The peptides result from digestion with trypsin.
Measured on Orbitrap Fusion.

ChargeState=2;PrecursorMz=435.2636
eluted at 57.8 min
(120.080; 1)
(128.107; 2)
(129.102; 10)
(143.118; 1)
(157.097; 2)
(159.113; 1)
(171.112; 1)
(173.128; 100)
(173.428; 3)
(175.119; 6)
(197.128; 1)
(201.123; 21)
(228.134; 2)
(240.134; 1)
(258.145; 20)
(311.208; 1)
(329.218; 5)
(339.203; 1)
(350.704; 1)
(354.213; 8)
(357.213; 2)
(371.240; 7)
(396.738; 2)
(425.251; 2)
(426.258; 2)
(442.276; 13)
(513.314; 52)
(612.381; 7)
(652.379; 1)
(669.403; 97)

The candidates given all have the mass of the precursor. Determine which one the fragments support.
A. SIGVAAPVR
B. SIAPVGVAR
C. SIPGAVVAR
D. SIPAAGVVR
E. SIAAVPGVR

A. Matched b and y fragment ions: 9 for A, 3 for B, 3 for C, 3 for D and 3 for E.

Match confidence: 99%
Annotation: 129.102 is internal GV-CO | 143.118 is internal IG-CO | 157.097 is internal GV | 171.112 is internal IG | 173.128 is a2 | 175.119 is y1 | 197.128 is internal PV | 201.123 is b2 | 228.134 is internal GVA | 240.134 is b3-H2O | 258.145 is b3 | 329.218 is a4 | 339.203 is b4-H2O | 354.213 is y3-NH3 | 357.213 is b4 | 371.240 is y3 | 425.251 is y4-NH3 | 426.258 is precursor-H2O++ | 442.276 is y4 | 513.314 is y5 | 612.381 is y6 | 652.379 is y7-NH3 | 669.403 is y7